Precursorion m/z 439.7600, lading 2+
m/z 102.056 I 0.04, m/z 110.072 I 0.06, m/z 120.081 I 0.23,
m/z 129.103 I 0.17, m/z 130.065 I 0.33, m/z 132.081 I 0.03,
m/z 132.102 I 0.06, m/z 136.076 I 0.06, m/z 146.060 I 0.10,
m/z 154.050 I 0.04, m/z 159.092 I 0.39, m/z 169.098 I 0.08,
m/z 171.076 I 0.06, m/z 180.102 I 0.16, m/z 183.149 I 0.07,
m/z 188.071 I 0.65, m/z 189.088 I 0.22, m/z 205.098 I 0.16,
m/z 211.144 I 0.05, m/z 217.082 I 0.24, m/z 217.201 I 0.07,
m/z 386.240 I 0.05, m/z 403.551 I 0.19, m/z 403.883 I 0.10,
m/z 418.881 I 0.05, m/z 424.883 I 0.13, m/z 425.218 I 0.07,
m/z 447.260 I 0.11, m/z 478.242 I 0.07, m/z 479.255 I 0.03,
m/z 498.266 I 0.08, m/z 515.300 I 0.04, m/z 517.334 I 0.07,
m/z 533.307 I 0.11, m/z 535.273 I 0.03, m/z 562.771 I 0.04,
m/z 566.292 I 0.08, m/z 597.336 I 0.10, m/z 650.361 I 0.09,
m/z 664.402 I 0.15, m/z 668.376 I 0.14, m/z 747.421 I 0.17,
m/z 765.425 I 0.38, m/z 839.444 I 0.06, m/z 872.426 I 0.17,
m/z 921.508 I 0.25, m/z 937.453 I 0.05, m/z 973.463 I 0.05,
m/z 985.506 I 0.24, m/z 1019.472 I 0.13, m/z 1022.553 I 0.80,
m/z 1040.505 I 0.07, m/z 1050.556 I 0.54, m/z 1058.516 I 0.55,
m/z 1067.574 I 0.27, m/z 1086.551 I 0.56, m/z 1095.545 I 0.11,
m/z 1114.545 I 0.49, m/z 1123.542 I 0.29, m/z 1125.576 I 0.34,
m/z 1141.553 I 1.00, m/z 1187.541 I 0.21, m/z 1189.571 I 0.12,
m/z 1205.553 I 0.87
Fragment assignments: 110.072 is imm H | 132.102 is y1 | 183.149 is a2 | 211.144 is b2 | 498.266 is y5 | 597.336 is y6 | 650.361 is y7-H2O | 668.376 is y7 | 747.421 is b8 | 765.425 is y8
Candidate sequences:
- LPAVAGHTL, probability 0.90
Modified residues: none
Molecular formula: C40H67N11O11
Calculated monoisotopic mass: 877.5022 Da
Precursor error: +3.7 ppm
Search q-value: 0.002
From protein: Multiple epidermal growth factor-like domains protein 8 (MEGF8, Q7Z7M0)
Protein positions: 1617-1625

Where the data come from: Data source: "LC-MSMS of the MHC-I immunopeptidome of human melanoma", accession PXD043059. The material is from Homo sapiens. Sample conditions: extract: MHC class I immunoprecipitated peptides. There was no protease digestion in this experiment. Measured on orbitrap.